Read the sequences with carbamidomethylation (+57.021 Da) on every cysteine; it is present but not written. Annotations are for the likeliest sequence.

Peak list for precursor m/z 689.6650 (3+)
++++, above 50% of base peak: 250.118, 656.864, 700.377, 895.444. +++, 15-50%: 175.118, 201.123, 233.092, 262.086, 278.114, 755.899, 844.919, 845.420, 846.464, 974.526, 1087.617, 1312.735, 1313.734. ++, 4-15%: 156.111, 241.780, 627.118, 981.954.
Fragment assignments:
  175.118 y1 +R
  846.464 y7
  974.526 y8 +Q
  1087.617 y9 +I
  1312.735 y11 +PQ
  656.864 y11^2
  700.377 y12^2 +S
  844.919 y14^2 +CE
  895.444 y15^2 +T
  278.114 b2 +NY
  755.899 y13-18^2
  250.118 a2
  262.086 internal TC
  845.420 y14^2 M+1
  1313.734 y11 M+1
Matches:
1. NYTCESPQIQSDKVLER (prob. 0.99)
Modifications: only the fixed ones; Chemical formula: C86H139N25O32S; Share of listed intensity explained: 87%; Backbone bonds with an ion: 8 of 16; Species: Aquifex aeolicus; Observed mass: 2065.973 Da; Stretches of unproven order: N1-Y2, C4-E5, P7-Q8, S11-E16

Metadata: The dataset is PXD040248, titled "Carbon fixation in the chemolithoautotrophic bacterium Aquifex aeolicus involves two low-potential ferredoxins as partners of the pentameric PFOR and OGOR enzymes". The sample comes from Aquifex aeolicus. Sample details: strain: VF5; material: cells; medium: SME mineral medium with H2/CO2 and thiosulfate; time: late exponential phase; extract: soluble fraction. Digestion enzyme: trypsin. Acquired on Q Exactive with HCD.